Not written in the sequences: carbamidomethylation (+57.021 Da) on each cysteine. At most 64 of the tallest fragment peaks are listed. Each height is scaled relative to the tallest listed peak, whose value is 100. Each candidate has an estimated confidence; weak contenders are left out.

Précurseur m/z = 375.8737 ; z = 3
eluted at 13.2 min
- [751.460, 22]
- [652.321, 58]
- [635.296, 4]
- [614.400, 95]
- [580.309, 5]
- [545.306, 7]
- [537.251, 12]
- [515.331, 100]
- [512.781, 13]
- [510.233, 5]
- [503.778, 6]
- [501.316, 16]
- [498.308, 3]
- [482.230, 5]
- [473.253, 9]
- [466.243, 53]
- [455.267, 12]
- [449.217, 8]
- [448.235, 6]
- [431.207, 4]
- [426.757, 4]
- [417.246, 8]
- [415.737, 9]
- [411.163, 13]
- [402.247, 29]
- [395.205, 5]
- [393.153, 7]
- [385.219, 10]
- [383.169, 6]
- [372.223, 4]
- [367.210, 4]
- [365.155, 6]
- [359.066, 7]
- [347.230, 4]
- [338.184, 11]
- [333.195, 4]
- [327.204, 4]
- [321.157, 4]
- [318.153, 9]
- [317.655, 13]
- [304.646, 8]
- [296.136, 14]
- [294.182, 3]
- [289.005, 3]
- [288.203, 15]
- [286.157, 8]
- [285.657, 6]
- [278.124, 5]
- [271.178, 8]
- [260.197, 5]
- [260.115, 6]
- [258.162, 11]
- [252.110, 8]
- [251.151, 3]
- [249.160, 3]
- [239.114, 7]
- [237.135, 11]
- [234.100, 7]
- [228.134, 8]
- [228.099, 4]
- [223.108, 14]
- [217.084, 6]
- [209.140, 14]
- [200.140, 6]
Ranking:
1) TDGTHVINLR | high
Modified residues: none | Elemental formula: C47H80N16O16 | Calculated mass: 1124.5938 Da | Precursor mass error: +4.8 ppm | Backbone bonds with an ion: 8 of 9 | Protein's organism: Galleria mellonella | Precursor neutral mass: 1124.599 Da
Identified fragments: 200.140 is IN-CO internal, 209.140 is HV-CO internal, 217.084 is b2, 228.134 is IN internal, 237.135 is HV internal, 239.114 is TH internal, 271.178 is y2-NH3, 278.124 is GTH-H2O internal, 288.203 is y2, 296.136 is GTH internal, 327.204 is VIN internal, 338.184 is THV internal, 385.219 is y3-NH3, 395.205 is GTHV internal, 402.247 is y3, 411.163 is DGTH internal, 426.757 is y7++, 455.267 is y8++, 498.308 is y4-NH3, 503.778 is y9-H2O++, 512.781 is y9++, 515.331 is y4, 614.400 is y5, 751.460 is y6

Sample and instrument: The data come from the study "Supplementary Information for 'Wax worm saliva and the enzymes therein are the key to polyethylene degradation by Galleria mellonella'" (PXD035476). The sample under study is from Galleria mellonella. Experimental condition: material: saliva; time: larva; medium: beeswax. The peptides come from proteins digested with trypsin. The instrument used was Q Exactive HF.